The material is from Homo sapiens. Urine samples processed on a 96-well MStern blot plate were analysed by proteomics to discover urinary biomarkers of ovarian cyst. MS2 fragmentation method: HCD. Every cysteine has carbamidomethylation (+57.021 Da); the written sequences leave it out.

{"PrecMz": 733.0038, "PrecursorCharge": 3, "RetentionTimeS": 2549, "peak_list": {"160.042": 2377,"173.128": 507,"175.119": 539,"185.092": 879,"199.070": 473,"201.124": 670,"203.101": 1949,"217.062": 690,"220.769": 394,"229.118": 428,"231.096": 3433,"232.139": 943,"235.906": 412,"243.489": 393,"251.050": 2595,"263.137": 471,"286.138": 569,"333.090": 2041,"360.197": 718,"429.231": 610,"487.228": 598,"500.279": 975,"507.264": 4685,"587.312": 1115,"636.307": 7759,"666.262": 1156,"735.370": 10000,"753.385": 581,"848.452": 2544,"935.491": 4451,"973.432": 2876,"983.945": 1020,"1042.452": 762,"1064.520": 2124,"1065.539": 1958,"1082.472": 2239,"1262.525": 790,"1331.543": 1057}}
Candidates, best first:
1. TELRSPCECESLVEFQGR - 99%
Matched intensity: 76%
Backbone bonds with an ion: 13 of 17
Neutral mass: 2195.990 Da
Order not shown by the fragments: T1-E2, L3-R4, P6-E8
Fragment matches: 735.370 = y6, 636.307 = y5, 507.264 = y4, 935.491 = y8, 231.096 = b2, 973.432 = b8, 848.452 = y7, 1064.520 = y9, 203.101 = a2, 666.262 = b11-H2O^2, 587.312 = b5, 1331.543 = b11-H2O, 983.945 = y16^2, 500.279 = b4, 232.139 = y2, 185.092 = internal SP, 1262.525 = b10, 360.197 = y3, 201.124 = internal SL, 429.231 = internal ESLV, 487.228 = b8^2, 175.119 = y1, 173.128 = internal SL-CO, 229.118 = internal VE